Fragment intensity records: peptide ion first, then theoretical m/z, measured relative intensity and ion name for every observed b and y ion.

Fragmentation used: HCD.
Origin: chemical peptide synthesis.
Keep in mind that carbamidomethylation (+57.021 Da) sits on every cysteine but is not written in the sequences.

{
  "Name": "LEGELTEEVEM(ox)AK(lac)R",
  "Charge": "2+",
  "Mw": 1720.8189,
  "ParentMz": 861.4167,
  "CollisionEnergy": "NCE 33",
  "peakList": [[175.119,0.570,"y1"],[243.134,0.879,"b2"],[300.155,0.531,"b3"],[429.198,0.287,"b4"],[446.272,0.176,"y3"],[593.308,0.212,"y4"],[722.350,0.287,"y5"],[774.361,0.126,"b13 2+"],[821.419,0.337,"y6"],[950.461,0.447,"y7"],[1079.504,0.590,"y8"],[1180.551,1.000,"y9"],[1293.635,0.375,"y10"],[1479.700,0.145,"y12"]]
}

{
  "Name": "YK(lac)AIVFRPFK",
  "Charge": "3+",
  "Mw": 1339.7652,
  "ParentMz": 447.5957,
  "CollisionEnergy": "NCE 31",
  "peakList": [[147.113,1.000,"y1"],[274.171,0.008,"y4 2+"],[294.181,0.492,"y2"],[324.192,0.010,"b5 2+"],[347.705,0.005,"y5 2+"],[364.187,0.106,"b2"],[391.234,0.048,"y3"],[397.240,0.178,"y6 2+"],[435.224,0.121,"b3"],[453.782,0.049,"y7 2+"],[475.777,0.028,"b7 2+"],[489.300,0.174,"y8 2+"],[547.335,0.060,"y4"],[548.308,0.062,"b4"],[589.358,0.095,"y9 2+"],[647.376,0.018,"b5"],[694.404,0.244,"y5"],[793.472,0.435,"y6"],[906.556,0.070,"y7"],[977.593,0.065,"y8"]]
}

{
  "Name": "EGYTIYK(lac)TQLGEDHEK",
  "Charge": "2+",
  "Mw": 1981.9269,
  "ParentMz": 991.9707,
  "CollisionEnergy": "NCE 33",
  "peakList": [[147.113,0.108,"y1"],[187.071,0.172,"b2"],[276.155,0.069,"y2"],[350.135,0.247,"b3"],[413.214,0.537,"y3"],[451.182,0.224,"b4"],[528.241,0.416,"y4"],[564.266,0.100,"b5"],[657.284,0.087,"y5"],[714.305,0.758,"y6"],[827.389,0.445,"y7"],[955.448,0.237,"y8"],[1056.496,0.983,"y9"],[1256.612,0.718,"y10"],[1419.675,1.000,"y11"],[1532.759,0.180,"y12"],[1633.807,0.090,"y13"]]
}

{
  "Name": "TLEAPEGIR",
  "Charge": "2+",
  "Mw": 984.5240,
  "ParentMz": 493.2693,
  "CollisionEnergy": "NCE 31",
  "peakList": [[175.119,0.390,"y1"],[215.139,0.590,"b2"],[286.164,0.207,"y5 2+"],[288.203,0.027,"y2"],[344.182,0.166,"b3"],[345.224,0.143,"y3"],[415.219,0.052,"b4"],[474.267,0.026,"y4"],[512.271,0.038,"b5"],[571.320,0.586,"y5"],[641.314,0.012,"b6"],[642.357,0.461,"y6"],[771.400,1.000,"y7"],[884.484,0.013,"y8"]]
}

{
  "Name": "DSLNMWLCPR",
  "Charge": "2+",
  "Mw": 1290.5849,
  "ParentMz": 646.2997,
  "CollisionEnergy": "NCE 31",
  "peakList": [[175.119,1.000,"y1"],[203.066,0.157,"b2"],[272.172,0.436,"y2"],[316.150,0.243,"b3"],[430.193,0.073,"b4"],[432.202,0.171,"y3"],[488.728,0.010,"y7 2+"],[545.286,0.847,"y4"],[561.234,0.100,"b5"],[731.366,0.441,"y5"],[862.406,0.527,"y6"],[976.449,0.367,"y7"],[1020.428,0.030,"b8"]]
}

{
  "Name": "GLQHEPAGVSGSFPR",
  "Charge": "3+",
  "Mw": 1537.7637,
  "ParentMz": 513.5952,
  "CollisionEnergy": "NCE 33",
  "peakList": [[171.113,0.442,"b2"],[175.119,1.000,"y1"],[272.172,0.201,"y2"],[282.150,0.111,"y5 2+"],[283.140,0.047,"b5 2+"],[419.240,0.070,"y3"],[506.272,0.155,"y4"],[563.294,0.182,"y5"],[565.273,0.205,"b5"],[650.326,0.442,"y6"],[662.326,0.066,"b6"],[790.384,0.198,"b8"],[806.416,0.046,"y8"]]
}

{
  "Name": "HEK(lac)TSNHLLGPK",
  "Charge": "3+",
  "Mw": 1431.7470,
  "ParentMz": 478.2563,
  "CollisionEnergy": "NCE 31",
  "peakList": [[134.058,0.034,"b2 2+"],[147.113,0.699,"y1"],[151.097,0.032,"y3 2+"],[244.166,0.244,"y2"],[267.109,0.148,"b2"],[284.640,0.093,"b4 2+"],[301.187,0.560,"y3"],[332.711,0.079,"y6 2+"],[414.271,0.390,"y4"],[433.248,0.134,"y8 2+"],[453.707,1.000,"b7 2+"],[467.225,0.139,"b3"],[483.772,0.039,"y9 2+"],[510.249,0.344,"b8 2+"],[527.355,0.573,"y5"],[566.791,0.162,"b9 2+"],[568.273,0.112,"b4"],[583.830,0.405,"y10 2+"],[648.351,0.157,"y11 2+"],[655.305,0.227,"b5"],[664.414,0.271,"y6"],[769.348,0.289,"b6"],[865.489,0.353,"y8"],[906.406,0.228,"b7"],[966.537,0.169,"y9"]]
}

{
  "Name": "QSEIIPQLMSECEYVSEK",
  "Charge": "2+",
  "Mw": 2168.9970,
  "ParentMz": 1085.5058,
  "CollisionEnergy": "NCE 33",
  "peakList": [[147.113,0.165,"y1"],[216.098,0.428,"b2"],[276.155,0.043,"y2"],[345.140,0.932,"b3"],[363.187,0.166,"y3"],[458.225,0.622,"b4"],[462.256,0.127,"y4"],[571.309,0.061,"b5"],[625.319,0.134,"y5"],[754.362,0.049,"y6"],[800.355,0.040,"y13 2+"],[914.392,0.150,"y7"],[1043.435,0.078,"y8"],[1130.467,0.171,"y9"],[1261.508,0.155,"y10"],[1374.592,0.198,"y11"],[1502.650,0.072,"y12"],[1599.703,1.000,"y13"],[1712.787,0.093,"y14"]]
}

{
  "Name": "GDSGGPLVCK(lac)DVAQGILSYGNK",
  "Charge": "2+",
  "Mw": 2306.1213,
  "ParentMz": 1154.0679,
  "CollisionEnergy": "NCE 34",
  "peakList": [[147.113,0.149,"y1"],[261.156,0.291,"y2"],[318.177,0.583,"y3"],[374.131,0.125,"b5"],[481.241,0.512,"y4"],[568.273,1.000,"y5"],[584.267,0.280,"b7"],[681.357,0.618,"y6"],[683.336,0.283,"b8"],[851.462,0.829,"y8"],[979.521,0.189,"y9"],[1050.558,0.555,"y10"],[1149.626,0.371,"y11"],[1264.653,0.427,"y12"],[1464.769,0.279,"y13"]]
}